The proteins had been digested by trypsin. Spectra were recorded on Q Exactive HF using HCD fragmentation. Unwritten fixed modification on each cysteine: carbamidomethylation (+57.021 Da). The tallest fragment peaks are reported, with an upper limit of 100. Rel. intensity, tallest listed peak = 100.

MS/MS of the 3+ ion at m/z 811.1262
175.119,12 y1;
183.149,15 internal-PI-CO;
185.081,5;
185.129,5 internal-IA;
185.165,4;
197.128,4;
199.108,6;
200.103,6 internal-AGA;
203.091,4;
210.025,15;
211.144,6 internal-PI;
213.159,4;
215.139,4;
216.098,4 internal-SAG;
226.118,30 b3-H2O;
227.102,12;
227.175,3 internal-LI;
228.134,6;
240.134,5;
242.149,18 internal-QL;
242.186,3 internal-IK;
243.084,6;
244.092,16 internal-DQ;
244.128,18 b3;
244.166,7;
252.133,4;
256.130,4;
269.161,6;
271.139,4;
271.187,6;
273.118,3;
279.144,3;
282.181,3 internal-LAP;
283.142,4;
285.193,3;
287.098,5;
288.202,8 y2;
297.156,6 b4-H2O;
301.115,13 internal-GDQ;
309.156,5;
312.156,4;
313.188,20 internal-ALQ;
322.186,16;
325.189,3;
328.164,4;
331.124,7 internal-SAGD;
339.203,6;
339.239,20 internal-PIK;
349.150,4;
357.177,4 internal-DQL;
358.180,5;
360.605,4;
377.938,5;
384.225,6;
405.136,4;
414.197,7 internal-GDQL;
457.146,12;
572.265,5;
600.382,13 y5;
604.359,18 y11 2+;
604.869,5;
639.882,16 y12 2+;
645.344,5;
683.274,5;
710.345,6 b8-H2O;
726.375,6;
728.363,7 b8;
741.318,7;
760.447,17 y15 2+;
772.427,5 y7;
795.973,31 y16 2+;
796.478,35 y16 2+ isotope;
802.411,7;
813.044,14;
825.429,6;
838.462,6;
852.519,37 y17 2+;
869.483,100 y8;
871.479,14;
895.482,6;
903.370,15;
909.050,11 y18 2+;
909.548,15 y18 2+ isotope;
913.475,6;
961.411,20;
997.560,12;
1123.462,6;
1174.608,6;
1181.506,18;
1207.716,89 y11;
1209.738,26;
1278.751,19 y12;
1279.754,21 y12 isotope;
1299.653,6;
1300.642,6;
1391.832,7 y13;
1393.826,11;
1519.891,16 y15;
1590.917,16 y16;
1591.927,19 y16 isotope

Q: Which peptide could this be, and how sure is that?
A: GVSAGDQLIAGALAPIKPGN(deam)ALQLR - very likely